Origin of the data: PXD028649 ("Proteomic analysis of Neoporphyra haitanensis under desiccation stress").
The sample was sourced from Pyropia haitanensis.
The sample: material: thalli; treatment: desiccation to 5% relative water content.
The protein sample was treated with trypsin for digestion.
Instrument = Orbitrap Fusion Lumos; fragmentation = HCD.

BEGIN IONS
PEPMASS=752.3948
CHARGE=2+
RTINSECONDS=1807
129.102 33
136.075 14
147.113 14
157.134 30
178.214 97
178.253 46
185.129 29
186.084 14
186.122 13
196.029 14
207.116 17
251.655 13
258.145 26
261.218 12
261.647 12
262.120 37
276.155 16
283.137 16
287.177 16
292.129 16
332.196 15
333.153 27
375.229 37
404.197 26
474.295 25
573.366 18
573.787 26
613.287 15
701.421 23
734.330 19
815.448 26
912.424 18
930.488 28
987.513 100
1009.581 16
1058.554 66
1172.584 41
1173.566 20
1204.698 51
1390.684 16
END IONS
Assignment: IAFNAGDNGAVVVEK
Reliability: 99%
Modifications: none
Formula: C66H106N18O22
Calculated monoisotopic mass: 1502.7729 Da
Error: +1.4 ppm
Explained intensity: 53%
Bonds covered: 13 of 14
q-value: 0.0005
Protein match: Chaperonin GroEL, chloroplastic (groEL, M9PR05)
Measured neutral mass: 1502.775 Da
Interpreted peaks: y10 (987.513); y11 (1058.554); y12 (1172.584); internal FN (262.120); y3 (375.229); y1-H2O (129.102); a2 (157.134); b2 (185.129); y9 (930.488); y8 (815.448); y2-H2O (258.145); y4 (474.295); y7 (701.421); y5 (573.366); y14 (1390.684); y2 (276.155); b3 (332.196); y1 (147.113)